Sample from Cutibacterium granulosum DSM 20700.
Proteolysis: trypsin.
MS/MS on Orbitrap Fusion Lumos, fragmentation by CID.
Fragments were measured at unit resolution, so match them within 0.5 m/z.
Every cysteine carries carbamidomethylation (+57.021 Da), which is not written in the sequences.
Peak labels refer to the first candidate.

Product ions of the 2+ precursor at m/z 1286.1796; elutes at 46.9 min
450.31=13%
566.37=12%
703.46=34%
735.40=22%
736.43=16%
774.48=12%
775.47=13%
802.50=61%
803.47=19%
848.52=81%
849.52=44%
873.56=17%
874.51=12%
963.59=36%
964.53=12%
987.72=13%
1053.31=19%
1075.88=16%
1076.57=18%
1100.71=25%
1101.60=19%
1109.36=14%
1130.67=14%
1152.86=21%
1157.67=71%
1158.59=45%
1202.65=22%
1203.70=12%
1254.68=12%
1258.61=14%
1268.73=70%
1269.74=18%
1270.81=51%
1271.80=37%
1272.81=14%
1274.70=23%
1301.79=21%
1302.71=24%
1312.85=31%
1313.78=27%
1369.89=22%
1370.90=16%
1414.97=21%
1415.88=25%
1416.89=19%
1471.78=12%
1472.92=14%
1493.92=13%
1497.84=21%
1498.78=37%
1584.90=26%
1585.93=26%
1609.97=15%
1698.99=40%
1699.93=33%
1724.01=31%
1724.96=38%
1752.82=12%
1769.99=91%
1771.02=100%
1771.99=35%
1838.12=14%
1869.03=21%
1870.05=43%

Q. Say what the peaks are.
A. 735.40 [y7], 848.52 [y8 +L], 963.59 [y9 +D], 1100.71 [y10 +H], 1157.67 [y11 +G], 1270.81 [y12 +L], 1369.89 [y13 +V], 1497.84 [y15 +GA], 1584.90 [y16 +S], 1698.99 [y17 +N], 1769.99 [y18 +A], 1869.03 [y19 +V], 1053.31 [y21++ +VH], 1152.86 [y23++ +AQ], 566.37 [b6], 703.46 [b7 +H], 802.50 [b8 +V], 873.56 [b9 +A], 987.72 [b10 +N], 1202.65 [b13 +SGA], 1301.79 [b14 +V], 1414.97 [b15 +L], 1471.78 [b16 +G], 1724.01 [b18 +HD], 450.31 [b5-NH3], 774.48 [a8], 803.47 [b8 iso1], 849.52 [y8 iso1], 874.51 [b9 iso1], 964.53 [y9 iso1], 1101.60 [y10 iso1], 1158.59 [y11 iso1], 1203.70 [b13 iso1], 1271.80 [y12 iso1], 1370.90 [y13 iso1], 1585.93 [y16 iso1], 1699.93 [y17 iso1], 1724.96 [b18 iso1], 1771.02 [y18 iso1]

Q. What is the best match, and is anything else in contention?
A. GPIAQVHVANSGAVLGHDLGATTMVR, probability 0.99

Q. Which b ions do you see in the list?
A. b6, b7, b8, b9, b10, b13, b14, b15, b16 and b18.